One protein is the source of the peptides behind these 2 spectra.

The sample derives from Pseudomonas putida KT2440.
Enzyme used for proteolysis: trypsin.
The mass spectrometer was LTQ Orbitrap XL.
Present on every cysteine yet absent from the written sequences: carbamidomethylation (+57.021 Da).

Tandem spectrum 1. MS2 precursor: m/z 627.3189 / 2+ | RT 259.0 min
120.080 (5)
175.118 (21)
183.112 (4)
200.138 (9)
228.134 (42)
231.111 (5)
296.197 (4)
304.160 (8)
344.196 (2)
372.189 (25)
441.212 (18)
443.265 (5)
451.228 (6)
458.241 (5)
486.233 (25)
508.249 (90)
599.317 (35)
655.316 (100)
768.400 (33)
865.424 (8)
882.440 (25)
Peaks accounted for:
y1+ +R	175.118
y2+ +E	304.160
y3+ +F	451.228
y4+ +G	508.249
y5+ +F	655.316
y6+ +L	768.400
y7+ +N	882.440
b3+ +(pyro)-QFL	372.189
b4+ +N	486.233
b5+ +L	599.317
y7-NH3+	865.424
a2+	231.111
a3+	344.196
int. LN-CO	200.138
int. LN	228.134
imm(F)	120.080
Possible sequences:
1. (pyro)-QFLNLFGFER	99%

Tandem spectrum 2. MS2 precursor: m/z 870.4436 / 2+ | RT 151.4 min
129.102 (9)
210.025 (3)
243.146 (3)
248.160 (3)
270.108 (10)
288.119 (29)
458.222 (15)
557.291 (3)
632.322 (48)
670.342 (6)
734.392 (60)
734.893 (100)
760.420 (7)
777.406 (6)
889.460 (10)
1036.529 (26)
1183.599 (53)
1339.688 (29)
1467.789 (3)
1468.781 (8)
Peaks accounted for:
y2+ +TK	248.160
y6+	632.322
y7+ +K	760.420
y8+ +E	889.460
y9+ +F	1036.529
y10+ +F	1183.599
y12+ +GV	1339.688
y12++	670.342
y14++ +TL	777.406
b3+ +ADT	288.119
b5+ +LG	458.222
b6+ +V	557.291
y1-H2O+	129.102
b3-H2O+	270.108
Possible sequences:
1. ADTLGVFFEKPGTETK	99%

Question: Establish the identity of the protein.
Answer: Enoyl-[acyl-carrier-protein] reductase [NADH] (fabV, Q88E33).

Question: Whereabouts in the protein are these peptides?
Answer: ADTLGVFFEKPGTETK (68-83), QFLNLFGFER (374-383).

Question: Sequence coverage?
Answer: They cover 6% of the protein, 26 of its 403 residues.